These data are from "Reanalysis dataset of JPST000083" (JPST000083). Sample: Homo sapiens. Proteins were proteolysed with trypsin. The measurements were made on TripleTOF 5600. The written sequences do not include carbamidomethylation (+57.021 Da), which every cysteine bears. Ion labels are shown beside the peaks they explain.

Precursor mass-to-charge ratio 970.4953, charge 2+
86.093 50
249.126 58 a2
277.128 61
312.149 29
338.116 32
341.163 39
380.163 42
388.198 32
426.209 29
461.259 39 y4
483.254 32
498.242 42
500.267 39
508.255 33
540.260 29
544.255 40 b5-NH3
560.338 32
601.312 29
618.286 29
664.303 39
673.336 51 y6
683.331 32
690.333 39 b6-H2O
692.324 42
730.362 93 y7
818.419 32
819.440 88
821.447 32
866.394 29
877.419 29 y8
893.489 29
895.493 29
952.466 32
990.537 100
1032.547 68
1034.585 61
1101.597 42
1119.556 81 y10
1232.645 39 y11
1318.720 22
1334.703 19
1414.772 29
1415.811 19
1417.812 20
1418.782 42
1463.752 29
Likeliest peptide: EFIGNFLELFGPDGAWK (confidence 90%)
PTMs: none; Theoretical neutral mass: 1938.9516 Da; Precursor mass error: +12.6 ppm; Species: Homo sapiens; Measured neutral mass: 1938.976 Da; Stretches of unproven order: E1-F6, E8-L9, P12-D13, G14-K17